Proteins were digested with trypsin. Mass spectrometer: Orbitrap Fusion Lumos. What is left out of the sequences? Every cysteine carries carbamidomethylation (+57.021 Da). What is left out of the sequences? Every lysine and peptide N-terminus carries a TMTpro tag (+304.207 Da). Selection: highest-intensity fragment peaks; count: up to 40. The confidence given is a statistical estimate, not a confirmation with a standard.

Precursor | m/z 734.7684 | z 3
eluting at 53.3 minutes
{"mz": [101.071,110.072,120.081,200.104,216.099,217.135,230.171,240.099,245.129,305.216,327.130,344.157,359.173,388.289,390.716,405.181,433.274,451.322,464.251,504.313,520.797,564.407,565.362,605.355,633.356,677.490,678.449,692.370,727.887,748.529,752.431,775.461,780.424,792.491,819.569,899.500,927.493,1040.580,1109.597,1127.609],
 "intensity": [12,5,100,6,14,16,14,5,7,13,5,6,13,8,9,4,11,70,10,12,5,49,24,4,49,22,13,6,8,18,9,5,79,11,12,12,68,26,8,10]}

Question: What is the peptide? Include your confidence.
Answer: QAEFFLSQQAALLK (99%)

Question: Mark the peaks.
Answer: y1 at 451.322, y2 at 564.407, y3 at 677.490, y4 at 748.529, y5 at 819.569, b1 at 433.274, b2 at 504.313, b3 at 633.356, b4 at 780.424, b5 at 927.493, b6 at 1040.580, b7 at 1127.609, b7-H2O at 1109.597, a3 at 605.355, a4 at 752.431, a5 at 899.500, internal QA at 200.104, internal SQ at 216.099, internal SQQ at 344.157, Q immonium at 101.071, F immonium at 120.081, intact tag at 305.216

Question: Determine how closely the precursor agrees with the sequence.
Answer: That is an error of +5.8 ppm, since the calculated m/z is 734.7641.

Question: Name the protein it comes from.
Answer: Anaphase-promoting complex subunit 5 (Anapc5, Q8BTZ4), residues 196 to 209.

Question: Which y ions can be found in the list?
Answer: y1, y2, y3, y4 and y5.